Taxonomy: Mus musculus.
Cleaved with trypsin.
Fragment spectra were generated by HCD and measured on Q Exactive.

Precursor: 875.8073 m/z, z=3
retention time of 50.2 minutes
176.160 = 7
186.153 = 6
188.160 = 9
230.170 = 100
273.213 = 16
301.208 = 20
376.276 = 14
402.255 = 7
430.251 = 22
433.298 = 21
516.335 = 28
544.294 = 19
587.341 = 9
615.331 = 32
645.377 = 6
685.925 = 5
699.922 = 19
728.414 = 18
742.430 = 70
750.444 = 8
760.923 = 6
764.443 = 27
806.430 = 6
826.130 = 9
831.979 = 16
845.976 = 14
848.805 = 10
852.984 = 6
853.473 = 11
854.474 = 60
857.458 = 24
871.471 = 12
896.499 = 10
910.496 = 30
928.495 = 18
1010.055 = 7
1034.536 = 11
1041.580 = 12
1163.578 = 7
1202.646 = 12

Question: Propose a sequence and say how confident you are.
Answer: [+229.1629]-AENAIEALK[+229.1629]EYEPEM[+15.9949]GK[+229.1629] (probable); [+229.1629]-AENAIEALK[+229.1629]EYEP[+15.9949]EMGK[+229.1629] (unlikely)

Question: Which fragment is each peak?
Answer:
230.170,cleaved tag
273.213,a1
301.208,b1
376.276,y1
402.255,a2
430.251,b2
433.298,y2
516.335,y3-CH4SO
544.294,b3
615.331,b4
645.377,y4-CH4SO
699.922,b9++
728.414,b5
742.430,y5-CH4SO
764.443,b10++
806.430,y5
845.976,b11++
854.474,parent-CH4SO+++
857.458,b6
871.471,y6-CH4SO
910.496,b12++
928.495,b7
1034.536,y7-CH4SO
1041.580,b8
1163.578,y8-CH4SO

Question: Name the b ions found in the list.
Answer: b1, b2, b3, b4, b5, b6, b7, b8, b9, b10, b11 and b12.

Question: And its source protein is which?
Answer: Sarcoplasmic/endoplasmic reticulum calcium ATPase 1 (Atp2a1, Q8R429), residues 112 to 128; the same sequence is also encoded elsewhere (other genes: 1).

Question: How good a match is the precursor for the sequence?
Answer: Since the calculated m/z is 875.8065, the error works out to +0.9 ppm.

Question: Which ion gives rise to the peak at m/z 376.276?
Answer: It is y1 at m/z 376.276: the last residue (K), charge 1+.